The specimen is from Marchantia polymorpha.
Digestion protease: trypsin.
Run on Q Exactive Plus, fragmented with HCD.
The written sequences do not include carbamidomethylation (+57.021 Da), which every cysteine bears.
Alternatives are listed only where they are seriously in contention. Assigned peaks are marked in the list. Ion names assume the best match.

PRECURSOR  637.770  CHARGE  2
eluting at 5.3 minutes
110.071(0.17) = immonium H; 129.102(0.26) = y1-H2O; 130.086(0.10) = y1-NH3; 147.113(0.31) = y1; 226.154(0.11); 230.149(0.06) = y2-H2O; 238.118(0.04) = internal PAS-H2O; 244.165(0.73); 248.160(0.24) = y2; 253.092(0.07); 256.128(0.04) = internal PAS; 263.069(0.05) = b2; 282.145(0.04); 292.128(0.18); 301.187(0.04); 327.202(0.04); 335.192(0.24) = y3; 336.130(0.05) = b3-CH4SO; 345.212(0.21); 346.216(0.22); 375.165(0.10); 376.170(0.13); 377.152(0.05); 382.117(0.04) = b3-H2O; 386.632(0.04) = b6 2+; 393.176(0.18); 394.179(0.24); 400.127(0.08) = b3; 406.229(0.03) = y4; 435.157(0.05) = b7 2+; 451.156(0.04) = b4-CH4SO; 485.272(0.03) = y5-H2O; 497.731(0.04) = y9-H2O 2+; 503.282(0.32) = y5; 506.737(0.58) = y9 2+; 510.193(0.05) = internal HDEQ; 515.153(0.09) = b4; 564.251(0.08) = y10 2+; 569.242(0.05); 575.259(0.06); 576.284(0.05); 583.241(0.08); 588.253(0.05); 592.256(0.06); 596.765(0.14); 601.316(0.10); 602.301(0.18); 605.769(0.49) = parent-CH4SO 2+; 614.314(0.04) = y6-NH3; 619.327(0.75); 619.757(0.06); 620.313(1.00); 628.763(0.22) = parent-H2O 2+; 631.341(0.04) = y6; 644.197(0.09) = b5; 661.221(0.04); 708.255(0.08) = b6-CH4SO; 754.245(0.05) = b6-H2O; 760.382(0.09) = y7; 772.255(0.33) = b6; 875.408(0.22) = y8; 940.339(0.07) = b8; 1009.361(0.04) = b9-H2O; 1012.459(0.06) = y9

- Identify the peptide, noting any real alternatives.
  {"M(ox)DHDEQPASTK": "99%"}

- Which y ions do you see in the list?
  y1, y2, y3, y4, y5, y6, y7, y8, y9 and y10.

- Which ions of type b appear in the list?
  b2, b3, b4, b5, b6, b7 and b8.